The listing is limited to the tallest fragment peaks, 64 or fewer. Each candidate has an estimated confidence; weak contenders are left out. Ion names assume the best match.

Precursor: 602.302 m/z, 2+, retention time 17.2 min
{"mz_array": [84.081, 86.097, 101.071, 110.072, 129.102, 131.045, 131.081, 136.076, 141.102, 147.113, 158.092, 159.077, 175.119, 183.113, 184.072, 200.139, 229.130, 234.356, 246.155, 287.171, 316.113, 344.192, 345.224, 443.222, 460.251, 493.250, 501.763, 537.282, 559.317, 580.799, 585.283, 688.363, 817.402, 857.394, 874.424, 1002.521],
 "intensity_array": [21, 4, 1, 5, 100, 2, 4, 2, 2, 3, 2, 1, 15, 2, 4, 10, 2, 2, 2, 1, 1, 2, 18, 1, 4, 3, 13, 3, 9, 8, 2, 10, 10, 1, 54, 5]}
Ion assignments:
* 175.119 = y1
* 246.155 = y2
* 345.224 = y3
* 460.251 = y4
* 559.317 = y5
* 688.363 = y6
* 817.402 = y7
* 874.424 = y8
* 1002.521 = y9
* 501.763 = y9^2
* 537.282 = y10^2
* 131.045 = b1
* 158.092 = y1-17
* 229.130 = y2-17
* 443.222 = y4-17
* 857.394 = y8-17
* 493.250 = y9-17^2
* 184.072 = b2-18
* 200.139 = AK internal
* 316.113 = GEE internal
* 84.081 = immonium K-17
Ranked matches:
* (carb)-SAKGEEVDVAR	0.99
Formula: C48H82N16O20; Monoisotopic mass: 1202.5891 Da; Protein: N(G),N(G)-dimethylarginine dimethylaminohydrolase 1 (DDAH1, O94760); Organism: Homo sapiens; Order not shown by the fragments: none

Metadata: Sample: Homo sapiens. Conditions of this sample: material: lung tissue; clinical group: adjacent non-tumor lung; method: label-free LC-MS/MS, Q Exactive, basic reversed-phase fractionation; fraction: bRPLC fraction 06. The digestion used trypsin. Fragmented by HCD.